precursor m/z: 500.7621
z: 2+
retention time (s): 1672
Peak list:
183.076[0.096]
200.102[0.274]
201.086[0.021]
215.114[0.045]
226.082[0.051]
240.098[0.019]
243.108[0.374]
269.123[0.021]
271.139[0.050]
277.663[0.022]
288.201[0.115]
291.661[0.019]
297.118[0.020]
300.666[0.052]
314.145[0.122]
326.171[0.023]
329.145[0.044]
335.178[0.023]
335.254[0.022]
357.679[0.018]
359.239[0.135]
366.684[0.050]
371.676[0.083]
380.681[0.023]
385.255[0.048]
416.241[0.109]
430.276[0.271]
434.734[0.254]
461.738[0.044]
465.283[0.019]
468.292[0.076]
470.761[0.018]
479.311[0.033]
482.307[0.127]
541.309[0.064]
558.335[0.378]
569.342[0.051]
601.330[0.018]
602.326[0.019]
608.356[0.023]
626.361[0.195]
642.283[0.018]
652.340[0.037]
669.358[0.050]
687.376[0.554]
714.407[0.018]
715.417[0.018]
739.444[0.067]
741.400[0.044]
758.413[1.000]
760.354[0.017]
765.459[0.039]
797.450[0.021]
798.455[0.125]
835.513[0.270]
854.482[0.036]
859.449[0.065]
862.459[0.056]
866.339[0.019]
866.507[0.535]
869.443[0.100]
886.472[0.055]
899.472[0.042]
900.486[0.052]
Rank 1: [Carbamyl]-AQAEQAALR
How sure: 99%
Modified residues: carbamylation on the N-terminus; Theoretical neutral mass: 999.5098 Da; Share of listed intensity explained: 60%; From protein: Plectin (PLEC, Q15149); Location: 2287-2295; Taxon: Homo sapiens; Precursor neutral mass: 999.510 Da; Order not shown by the fragments: L8-R9
Assigned peaks: internal-AE-H2O (183.076) | internal-QA (200.102) | internal-AE (201.086) | a2 (215.114) | b2-NH3 (226.082) | b2 (243.108) | internal-QAA (271.139) | y2 (288.201) | b3-NH3 (297.118) | b3 (314.145) | internal-QAE (329.145) | y3 (359.239) | y4 (430.276) | y8-H2O²⁺ (434.734) | y5-NH3 (541.309) | y5 (558.335) | b6 (642.283) | y6 (687.376) | y7 (758.413) | y8-NH3 (869.443) | y8 (886.472)

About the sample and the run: The analysed material came from Homo sapiens. Sample conditions: strain: BT-474; material: cultured breast cancer cells; extract: full proteome, hydrophilic strong anion exchange fractionation; fraction: 4. The protease used was trypsin. Fragmentation was done with HCD.